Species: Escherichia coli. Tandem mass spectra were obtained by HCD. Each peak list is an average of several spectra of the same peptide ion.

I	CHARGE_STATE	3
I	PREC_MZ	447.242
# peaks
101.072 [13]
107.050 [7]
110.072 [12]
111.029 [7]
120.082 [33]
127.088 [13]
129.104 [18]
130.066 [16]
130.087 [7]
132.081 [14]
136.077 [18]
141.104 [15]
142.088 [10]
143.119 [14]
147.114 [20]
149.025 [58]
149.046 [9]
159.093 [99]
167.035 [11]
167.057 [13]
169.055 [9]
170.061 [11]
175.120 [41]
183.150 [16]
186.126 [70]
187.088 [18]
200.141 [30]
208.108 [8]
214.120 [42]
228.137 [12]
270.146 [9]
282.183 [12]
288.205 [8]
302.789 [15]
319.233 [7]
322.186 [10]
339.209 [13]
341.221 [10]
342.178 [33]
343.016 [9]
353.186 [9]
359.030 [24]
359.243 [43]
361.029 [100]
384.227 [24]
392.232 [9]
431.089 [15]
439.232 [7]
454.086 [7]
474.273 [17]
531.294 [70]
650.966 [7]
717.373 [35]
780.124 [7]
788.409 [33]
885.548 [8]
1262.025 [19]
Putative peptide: [Carbamidomethyl]-GVQPIAWGDALR (confidence 0.99)
Theoretical neutral mass: 1338.7044 Da | Share of listed intensity explained: 47% | Bond coverage: 10 of 11 | From protein: Anaerobic glycerol-3-phosphate dehydrogenase subunit A (glpA, P0A9C0) | Taxon: Escherichia coli
Matched peaks: 175.12 -> y1, 288.21 -> y2, 359.24 -> y3, 474.27 -> y4, 531.29 -> y5, 717.37 -> y6, 788.41 -> y7, 214.12 -> b2, 342.18 -> b3, 439.23 -> b4, 186.13 -> a2, 200.14 -> VQ-CO internal, 228.14 -> VQ internal, 282.18 -> PIA internal, 339.21 -> QPI internal, 101.07 -> Imm-Q, 159.09 -> Imm-W